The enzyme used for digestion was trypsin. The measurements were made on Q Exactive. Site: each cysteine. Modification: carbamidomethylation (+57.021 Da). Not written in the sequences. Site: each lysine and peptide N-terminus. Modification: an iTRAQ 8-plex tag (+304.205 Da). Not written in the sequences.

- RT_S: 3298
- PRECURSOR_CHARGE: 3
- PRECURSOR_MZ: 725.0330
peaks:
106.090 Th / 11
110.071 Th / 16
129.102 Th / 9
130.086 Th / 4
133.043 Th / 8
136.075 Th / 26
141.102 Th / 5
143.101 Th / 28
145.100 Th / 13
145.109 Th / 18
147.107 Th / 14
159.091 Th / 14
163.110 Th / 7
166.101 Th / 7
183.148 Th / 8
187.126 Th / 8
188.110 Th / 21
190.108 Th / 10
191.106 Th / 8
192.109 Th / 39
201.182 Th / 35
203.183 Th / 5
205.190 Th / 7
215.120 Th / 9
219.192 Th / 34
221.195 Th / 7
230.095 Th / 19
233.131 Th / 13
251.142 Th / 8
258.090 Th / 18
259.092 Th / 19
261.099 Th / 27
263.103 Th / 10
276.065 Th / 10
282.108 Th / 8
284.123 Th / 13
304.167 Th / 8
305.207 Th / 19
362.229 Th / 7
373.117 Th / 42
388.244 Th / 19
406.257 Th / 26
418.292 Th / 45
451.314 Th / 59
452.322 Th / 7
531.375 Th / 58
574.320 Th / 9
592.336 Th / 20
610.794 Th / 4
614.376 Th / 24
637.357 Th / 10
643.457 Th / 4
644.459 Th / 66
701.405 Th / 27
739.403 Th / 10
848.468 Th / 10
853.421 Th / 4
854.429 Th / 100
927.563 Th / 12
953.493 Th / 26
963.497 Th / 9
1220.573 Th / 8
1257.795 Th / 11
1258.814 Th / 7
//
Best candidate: TWFDVPCDFSYK
Probability correct: 0.99
Modifications: only the fixed ones | Theoretical neutral mass: 2172.0811 Da | Mass error: -1.8 ppm | Bonds covered: 10 of 11 | Protein: C-type lectin (C5MR72) | Position in protein: 241-252 | Order not shown by the fragments: P6-C7
Annotation:
133.043	C(cam) immonium
136.075	Y immonium
159.091	W immonium
305.207	cleaved tag
373.117	internal-PCD
406.257	b1+
451.314	y1+
574.320	b2-H2O+
592.336	b2+
610.794	y7++
614.376	y2+
701.405	y3+
739.403	b3+
848.468	y4+
854.429	b4+
953.493	b5+
963.497	y5+
1220.573	y7+